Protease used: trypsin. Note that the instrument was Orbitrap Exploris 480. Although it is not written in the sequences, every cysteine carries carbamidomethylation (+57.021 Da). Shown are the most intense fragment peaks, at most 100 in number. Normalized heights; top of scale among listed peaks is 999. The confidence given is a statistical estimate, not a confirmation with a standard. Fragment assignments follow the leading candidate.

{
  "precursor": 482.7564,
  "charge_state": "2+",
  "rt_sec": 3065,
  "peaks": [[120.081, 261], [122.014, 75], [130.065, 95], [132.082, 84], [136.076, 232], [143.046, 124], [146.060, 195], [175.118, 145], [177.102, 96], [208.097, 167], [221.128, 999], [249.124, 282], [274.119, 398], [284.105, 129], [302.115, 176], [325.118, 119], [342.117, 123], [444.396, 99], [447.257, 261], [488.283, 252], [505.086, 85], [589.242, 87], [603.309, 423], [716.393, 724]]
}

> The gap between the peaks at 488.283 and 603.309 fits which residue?
The gap is 115.026, which matches aspartate (D), residue mass 115.027.

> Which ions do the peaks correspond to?
221.128 -> a(2), 716.393 -> y(6), 603.309 -> y(5), 249.124 -> b(2), 120.081 -> immonium F, 488.283 -> y(4), 175.118 -> y(1)

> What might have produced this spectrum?
TFIDVVDR (secure, 99%)

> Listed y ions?
y1, y4, y5 and y6.